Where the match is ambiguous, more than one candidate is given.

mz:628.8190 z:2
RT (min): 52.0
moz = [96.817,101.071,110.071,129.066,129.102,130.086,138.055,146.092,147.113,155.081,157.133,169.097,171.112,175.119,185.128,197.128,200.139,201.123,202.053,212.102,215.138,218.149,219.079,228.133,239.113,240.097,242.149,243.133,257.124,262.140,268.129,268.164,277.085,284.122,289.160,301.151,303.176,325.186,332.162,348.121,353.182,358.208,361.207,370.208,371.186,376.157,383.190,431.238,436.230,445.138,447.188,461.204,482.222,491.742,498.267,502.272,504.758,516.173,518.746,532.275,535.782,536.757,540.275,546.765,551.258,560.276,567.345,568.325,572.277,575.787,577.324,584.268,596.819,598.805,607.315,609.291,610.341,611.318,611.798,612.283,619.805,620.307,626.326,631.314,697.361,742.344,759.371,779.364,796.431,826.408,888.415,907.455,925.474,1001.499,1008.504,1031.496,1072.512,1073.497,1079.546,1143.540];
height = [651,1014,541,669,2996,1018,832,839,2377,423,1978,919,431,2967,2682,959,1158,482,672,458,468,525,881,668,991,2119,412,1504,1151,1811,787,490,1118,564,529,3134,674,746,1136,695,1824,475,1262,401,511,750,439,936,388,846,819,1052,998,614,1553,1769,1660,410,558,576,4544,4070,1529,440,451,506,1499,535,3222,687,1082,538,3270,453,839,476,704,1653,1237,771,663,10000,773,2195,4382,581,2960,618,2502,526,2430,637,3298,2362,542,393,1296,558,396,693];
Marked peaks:
- 101.071: Q immonium
- 110.071: H immonium
- 129.102: y1-H2O
- 130.086: y1-NH3
- 147.113: y1
- 157.133: a2
- 171.112: internal VA
- 185.128: b2
- 219.079: internal AM(ox)
- 262.140: y2
- 268.164: b3-CH4SO
- 277.085: internal M(ox)E
- 332.162: b3
- 348.121: internal AM(ox)E
- 361.207: y3
- 376.157: internal M(ox)EV
- 436.230: internal VAQH
- 447.188: internal AM(ox)EV
- 461.204: b4
- 498.267: y4
- 504.758: y9-CH4SO^2+
- 532.275: a5
- 536.757: y9^2+
- 540.275: y10-CH4SO^2+
- 546.765: b10-H2O^2+
- 560.276: b5
- 572.277: y10^2+
- 596.819: prec-CH4SO^2+
- 620.307: prec-NH3^2+
- 626.326: y5
- 631.314: b6
- 697.361: y6
- 742.344: b7-NH3
- 759.371: b7
- 796.431: y7
- 907.455: y8-H2O
- 925.474: y8
- 1008.504: y9-CH4SO
- 1072.512: y9
- 1079.546: y10-CH4SO
- 1143.540: y10
Potential peptides:
#1 IAM(ox)EVAQHVDK, probability 99%
Modifications: oxidation on M3
Calculated monoisotopic mass: 1255.6231 Da
Precursor error: +0.3 ppm
Backbone bonds with an ion: 10 of 10
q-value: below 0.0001

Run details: Sample details: organism: Synechococcus; treatment: cyanophage infection. Peptides were produced with trypsin as the protease. For these measurements the instrument was Q Exactive and fragmentation was done by HCD.